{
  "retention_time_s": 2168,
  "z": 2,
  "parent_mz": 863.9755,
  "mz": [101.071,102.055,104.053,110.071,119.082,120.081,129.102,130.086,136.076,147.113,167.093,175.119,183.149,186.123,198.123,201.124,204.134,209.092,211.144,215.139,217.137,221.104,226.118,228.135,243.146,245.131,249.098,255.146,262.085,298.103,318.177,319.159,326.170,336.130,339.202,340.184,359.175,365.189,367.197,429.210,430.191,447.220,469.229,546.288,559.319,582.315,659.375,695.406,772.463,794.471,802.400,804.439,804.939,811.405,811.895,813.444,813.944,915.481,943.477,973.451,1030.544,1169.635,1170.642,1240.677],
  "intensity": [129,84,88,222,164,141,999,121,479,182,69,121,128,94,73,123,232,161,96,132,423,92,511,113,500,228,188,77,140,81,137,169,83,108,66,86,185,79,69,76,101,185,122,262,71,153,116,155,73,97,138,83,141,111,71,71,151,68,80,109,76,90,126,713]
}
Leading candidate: MLNKPIEEIIVQN[Deamidated]GK [highly likely]; alternatively MLNKPIEEIIVQ[Deamidated]NGK [less likely]
Modified residues: deamidation on N13
Elemental formula: C76H131N19O24S
Monoisotopic mass: 1725.9335 Da
Matched intensity: 46%
Bonds covered: 11 of 14
Order taken from the database: M1-L2, P5-I6
Explained peaks (best match): {"129.102": "y1-H2O", "1240.677": "y11", "217.137": "a2", "546.288": "y5", "204.134": "y2", "245.131": "b2", "447.220": "y4", "359.175": "b3", "147.113": "y1", "319.159": "y3", "582.315": "int. PIEEI", "101.071": "imm(Q)", "469.229": "int. PIEE", "130.086": "y1-NH3", "659.375": "y6", "430.191": "y4-NH3", "186.123": "y2-H2O", "104.053": "imm(M)", "340.184": "int. PIE", "102.055": "imm(E)", "429.210": "y4-H2O", "1030.544": "y9", "772.463": "y7"}

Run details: Sample origin: Homo sapiens. Recorded for this sample: run type: fraction series; strain: HCCLM3; material: cells; health: hepatocellular carcinoma; method: Q Exactive, data-dependent LC-MS/MS. Fragmentation: HCD.